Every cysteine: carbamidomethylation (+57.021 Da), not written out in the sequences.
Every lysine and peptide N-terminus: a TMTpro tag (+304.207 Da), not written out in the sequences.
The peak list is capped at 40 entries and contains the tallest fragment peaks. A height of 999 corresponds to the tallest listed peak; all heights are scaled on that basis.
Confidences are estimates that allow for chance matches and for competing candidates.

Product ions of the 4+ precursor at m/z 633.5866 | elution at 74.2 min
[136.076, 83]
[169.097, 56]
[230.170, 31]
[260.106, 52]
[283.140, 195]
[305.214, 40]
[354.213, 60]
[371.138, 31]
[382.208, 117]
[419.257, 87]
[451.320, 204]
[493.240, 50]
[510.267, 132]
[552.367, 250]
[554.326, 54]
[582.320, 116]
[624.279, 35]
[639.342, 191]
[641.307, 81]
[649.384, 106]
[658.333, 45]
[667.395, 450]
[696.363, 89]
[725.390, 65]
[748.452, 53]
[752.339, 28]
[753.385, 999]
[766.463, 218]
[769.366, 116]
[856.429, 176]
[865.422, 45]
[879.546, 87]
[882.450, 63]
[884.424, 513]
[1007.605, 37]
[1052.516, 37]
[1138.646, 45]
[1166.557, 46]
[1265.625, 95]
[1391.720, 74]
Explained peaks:
451.320: y1+
552.367: y2+
667.395: y3+
766.463: y4+
879.546: y5+
1007.605: y6+
1138.646: y7+
419.257: b2+
582.320: b3+
639.342: b4+
696.363: b5+
753.385: b6+
884.424: b7+
1052.516: b9+
1166.557: b10+
1265.625: b11+
649.384: y3-H2O+
748.452: y4-H2O+
554.326: a3+
725.390: a6+
856.429: a7+
169.097: internal PA
260.106: internal QM
283.140: internal PAN
382.208: internal PANV
510.267: internal PANVQ
641.307: internal PANVQM
136.076: imm(Y)
305.214: whole tag
Peptide call: GGYGGGMPANVQMQLVDTK
How sure: 99%
Not ruled out: none in contention
Calculated mass: 2530.3169 Da | Precursor error: +0.2 ppm | Backbone bonds with an ion: 16 of 18 | Order not shown by the fragments: G1-G2, P8-A9

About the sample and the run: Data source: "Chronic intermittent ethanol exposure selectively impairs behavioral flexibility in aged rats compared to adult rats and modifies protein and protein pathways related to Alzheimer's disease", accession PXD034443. Origin (species): Rattus norvegicus. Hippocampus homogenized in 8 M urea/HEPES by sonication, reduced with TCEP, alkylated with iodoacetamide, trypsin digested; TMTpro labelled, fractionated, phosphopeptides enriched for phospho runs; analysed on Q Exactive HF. Experimental condition: material: hippocampus; time: aged (70 weeks old at start); tmt mix: ethanol gavage and water gavage rats; fraction: 17. The proteins underwent trypsin digestion. Instrument = Q Exactive HF.